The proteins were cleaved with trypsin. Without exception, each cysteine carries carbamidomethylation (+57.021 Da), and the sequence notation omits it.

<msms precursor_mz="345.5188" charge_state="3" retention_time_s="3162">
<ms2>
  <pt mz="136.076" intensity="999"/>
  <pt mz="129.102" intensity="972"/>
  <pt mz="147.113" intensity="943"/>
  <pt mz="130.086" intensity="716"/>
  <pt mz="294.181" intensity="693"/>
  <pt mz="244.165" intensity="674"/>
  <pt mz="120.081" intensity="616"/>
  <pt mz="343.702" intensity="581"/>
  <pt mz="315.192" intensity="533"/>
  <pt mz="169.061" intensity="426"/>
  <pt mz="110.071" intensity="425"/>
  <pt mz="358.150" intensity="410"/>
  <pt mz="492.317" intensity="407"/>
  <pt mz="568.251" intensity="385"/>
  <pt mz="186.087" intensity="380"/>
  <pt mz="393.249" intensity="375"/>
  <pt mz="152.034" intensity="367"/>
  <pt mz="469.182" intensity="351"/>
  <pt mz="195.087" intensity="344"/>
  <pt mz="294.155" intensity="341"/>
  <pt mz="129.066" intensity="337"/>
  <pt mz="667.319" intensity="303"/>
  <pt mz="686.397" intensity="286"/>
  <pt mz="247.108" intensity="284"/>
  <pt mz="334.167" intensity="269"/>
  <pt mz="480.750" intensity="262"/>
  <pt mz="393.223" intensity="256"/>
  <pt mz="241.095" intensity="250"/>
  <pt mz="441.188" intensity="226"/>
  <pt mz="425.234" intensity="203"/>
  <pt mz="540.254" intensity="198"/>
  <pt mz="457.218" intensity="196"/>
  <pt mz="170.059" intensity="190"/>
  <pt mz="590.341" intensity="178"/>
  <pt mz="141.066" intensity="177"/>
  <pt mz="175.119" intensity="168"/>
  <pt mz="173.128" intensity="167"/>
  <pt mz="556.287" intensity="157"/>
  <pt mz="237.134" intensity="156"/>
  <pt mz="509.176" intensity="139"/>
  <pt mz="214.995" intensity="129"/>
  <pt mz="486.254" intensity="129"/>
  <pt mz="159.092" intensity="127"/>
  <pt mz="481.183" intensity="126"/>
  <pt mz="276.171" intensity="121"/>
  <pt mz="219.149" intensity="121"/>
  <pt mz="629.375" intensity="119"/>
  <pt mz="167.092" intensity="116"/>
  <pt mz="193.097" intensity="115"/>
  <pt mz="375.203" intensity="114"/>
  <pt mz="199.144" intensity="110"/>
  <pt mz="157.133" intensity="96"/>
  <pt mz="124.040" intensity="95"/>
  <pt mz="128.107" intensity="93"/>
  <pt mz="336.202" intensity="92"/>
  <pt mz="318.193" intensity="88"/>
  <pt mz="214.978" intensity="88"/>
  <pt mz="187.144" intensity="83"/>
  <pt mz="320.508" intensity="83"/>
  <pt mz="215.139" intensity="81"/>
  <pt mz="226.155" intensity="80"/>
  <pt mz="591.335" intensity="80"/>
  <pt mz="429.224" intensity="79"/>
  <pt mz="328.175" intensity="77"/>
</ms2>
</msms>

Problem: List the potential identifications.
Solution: GQYGHVVFK (0.99)

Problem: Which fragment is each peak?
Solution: 110.071 is H immonium | 120.081 is F immonium | 129.102 is y1-H2O+ | 130.086 is y1-NH3+ | 136.076 is Y immonium | 147.113 is y1+ | 167.092 is GH-CO internal | 169.061 is b2-NH3+ | 186.087 is b2+ | 195.087 is GH internal | 199.144 is VV internal | 237.134 is HV internal | 276.171 is y2-H2O+ | 294.155 is GHV internal | 294.181 is y2+ | 315.192 is y5++ | 336.202 is HVV internal | 343.702 is y6++ | 358.150 is YGH internal | 393.223 is GHVV internal | 393.249 is y3+ | 425.234 is y7++ | 457.218 is YGHV internal | 480.750 is y8-NH3++ | 492.317 is y4+ | 629.375 is y5+ | 686.397 is y6+

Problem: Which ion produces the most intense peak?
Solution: Ion: Y immonium. m/z: 136.076. Corresponds to the immonium ion of tyrosine.

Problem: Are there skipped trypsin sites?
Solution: The peptide contains none.

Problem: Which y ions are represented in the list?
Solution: y1, y2, y3, y4, y5, y6 and y7.

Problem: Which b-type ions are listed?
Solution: b2.